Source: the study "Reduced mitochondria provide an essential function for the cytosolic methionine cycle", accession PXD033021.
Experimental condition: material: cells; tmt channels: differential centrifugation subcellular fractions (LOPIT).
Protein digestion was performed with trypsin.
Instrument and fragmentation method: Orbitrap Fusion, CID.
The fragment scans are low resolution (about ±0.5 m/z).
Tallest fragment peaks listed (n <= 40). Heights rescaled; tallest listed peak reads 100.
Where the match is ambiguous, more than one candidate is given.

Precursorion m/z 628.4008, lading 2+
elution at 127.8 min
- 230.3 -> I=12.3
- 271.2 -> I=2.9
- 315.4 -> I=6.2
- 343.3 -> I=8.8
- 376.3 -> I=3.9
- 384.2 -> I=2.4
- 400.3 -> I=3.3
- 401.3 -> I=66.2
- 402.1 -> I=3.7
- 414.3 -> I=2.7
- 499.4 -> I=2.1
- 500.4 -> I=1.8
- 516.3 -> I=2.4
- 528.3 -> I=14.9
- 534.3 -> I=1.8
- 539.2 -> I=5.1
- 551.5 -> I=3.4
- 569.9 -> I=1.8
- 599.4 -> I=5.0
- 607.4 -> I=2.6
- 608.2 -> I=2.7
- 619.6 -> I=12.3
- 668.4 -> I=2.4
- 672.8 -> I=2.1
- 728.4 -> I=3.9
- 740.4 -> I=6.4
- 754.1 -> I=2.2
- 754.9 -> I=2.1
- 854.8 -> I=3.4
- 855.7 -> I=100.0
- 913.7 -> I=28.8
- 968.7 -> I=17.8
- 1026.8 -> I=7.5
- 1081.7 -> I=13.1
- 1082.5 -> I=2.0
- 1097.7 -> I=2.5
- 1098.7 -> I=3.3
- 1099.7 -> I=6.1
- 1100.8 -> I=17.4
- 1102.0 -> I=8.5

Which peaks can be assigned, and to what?
- y2-NH3, 271.2
- b1, 343.3
- y3-NH3, 384.2
- b2, 400.3
- y3, 401.3
- y4-NH3, 499.4
- y4, 516.3
- b3, 528.3
- a4, 599.4
- precursor-H2O++, 619.6
- y6, 728.4
- b5, 740.4
- b6, 855.7
- y8, 913.7
- b7, 968.7
- b8, 1081.7

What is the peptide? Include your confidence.
[TMT6plex]-IGQVLDIIR
Probability: 99%

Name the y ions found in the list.
y3, y4, y6 and y8.

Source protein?
Tuftelin-interacting protein 11 (PAPYR_3200, A0ABQ8UQ14), residues 344 to 352.

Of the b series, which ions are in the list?
b1, b2, b3, b5, b6, b7 and b8.

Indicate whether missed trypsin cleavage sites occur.
Zero.